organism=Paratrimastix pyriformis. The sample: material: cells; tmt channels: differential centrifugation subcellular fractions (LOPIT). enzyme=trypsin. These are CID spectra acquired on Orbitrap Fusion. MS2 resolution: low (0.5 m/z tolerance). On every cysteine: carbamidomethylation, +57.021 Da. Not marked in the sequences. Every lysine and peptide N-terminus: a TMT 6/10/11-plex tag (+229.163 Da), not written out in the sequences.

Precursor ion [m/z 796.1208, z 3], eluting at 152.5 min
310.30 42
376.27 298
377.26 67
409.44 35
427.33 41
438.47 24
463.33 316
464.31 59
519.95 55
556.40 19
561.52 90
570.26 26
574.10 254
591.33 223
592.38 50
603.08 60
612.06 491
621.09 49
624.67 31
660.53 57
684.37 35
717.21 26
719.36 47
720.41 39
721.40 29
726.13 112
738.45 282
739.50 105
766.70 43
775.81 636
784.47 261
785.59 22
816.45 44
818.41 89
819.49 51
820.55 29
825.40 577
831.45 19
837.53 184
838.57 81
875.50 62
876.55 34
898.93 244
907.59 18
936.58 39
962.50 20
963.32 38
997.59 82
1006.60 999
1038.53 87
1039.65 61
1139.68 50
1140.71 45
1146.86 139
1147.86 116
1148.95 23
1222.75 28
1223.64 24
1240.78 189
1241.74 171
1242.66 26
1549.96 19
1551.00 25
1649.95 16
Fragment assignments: 376.27 [y1 +K]; 463.33 [y2 +S]; 738.45 [y4 +FQ]; 837.53 [y5 +V]; 936.58 [y6 +V]; 1146.86 [y8 +PL]; 574.10 [y8++]; 624.67 [y9++ +T]; 719.36 [b4]; 818.41 [b5 +V]; 875.50 [b6 +G]; 1038.53 [b7 +Y]; 1139.68 [b8 +T]; 570.26 [b8++]; 1240.78 [b9 +T]; 726.13 [b11++ +PL]; 1549.96 [b12 +V]; 775.81 [b12++]; 825.40 [b13++ +V]; 561.52 [b8-H2O++]; 612.06 [b9-H2O++]; 660.53 [b10-H2O++]; 591.33 [b3 or y3]; 898.93 [y14++ or b14++]; 377.26 [y1 iso1]; 464.31 [y2 iso1]; 739.50 [y4 iso1]; 838.57 [y5 iso1]; 876.55 [b6 iso1]; 1039.65 [b7 iso1]; 1140.71 [b8 iso1]; 1147.86 [y8 iso1]; 1241.74 [b9 iso1]
Assignment: VDFQVGYTTPLVVFQSK - 99%
Modified residues: only the fixed ones | Formula: C107[13C]8H178N22[15N]2O30 | Calculated monoisotopic mass: 2385.3350 Da | Bond coverage: 11 of 16 | Protein: Dolichyl-diphosphooligosaccharide--protein glycosyltransferase subunit 1 (PAPYR_1777, A0ABQ8UTC9)